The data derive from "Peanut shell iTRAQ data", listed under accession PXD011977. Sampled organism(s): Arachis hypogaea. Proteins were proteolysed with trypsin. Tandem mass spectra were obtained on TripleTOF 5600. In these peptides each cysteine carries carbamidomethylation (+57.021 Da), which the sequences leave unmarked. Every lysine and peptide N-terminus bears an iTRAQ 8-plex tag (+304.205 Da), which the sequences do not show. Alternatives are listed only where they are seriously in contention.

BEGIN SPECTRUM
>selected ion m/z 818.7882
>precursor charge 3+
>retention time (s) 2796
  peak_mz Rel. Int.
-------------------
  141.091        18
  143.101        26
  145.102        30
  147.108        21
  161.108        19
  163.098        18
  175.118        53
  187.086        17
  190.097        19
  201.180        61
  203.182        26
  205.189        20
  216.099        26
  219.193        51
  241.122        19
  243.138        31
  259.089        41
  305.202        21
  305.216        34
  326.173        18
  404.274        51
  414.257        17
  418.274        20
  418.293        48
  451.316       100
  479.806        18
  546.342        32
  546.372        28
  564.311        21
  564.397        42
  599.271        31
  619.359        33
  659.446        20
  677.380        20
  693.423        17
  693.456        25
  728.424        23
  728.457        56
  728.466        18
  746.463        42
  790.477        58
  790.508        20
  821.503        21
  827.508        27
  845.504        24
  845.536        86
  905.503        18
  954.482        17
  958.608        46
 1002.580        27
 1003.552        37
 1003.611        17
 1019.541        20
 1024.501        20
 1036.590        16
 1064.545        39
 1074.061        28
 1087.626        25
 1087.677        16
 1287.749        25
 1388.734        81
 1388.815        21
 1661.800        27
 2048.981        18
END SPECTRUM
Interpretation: LQLSVLEEAMQSQELK [high, 99%]
Modified residues: only the fixed ones; Chemical formula: C93[13C]14H184N26[15N]2O34S; Calculated mass: 2453.3661 Da; Mass error: -9.5 ppm; Explained intensity: 28%; Protein: WIT1/2 N-terminal helical bundle domain-containing protein (Ahy_A03g016214, A0A445E2K3); Location: 150-165
Peak identities:
| m/z | ion |
|---|---|
| 418.293 | b1 |
| 451.316 | y1 |
| 564.397 | y2 |
| 659.446 | b3 |
| 693.456 | y3 |
| 728.457 | b4-18 |
| 746.463 | b4 |
| 821.503 | y4 |
| 845.536 | b5 |
| 958.608 | b6 |
| 1036.590 | y6 |
| 1087.677 | b7 |
| 1287.749 | b9 |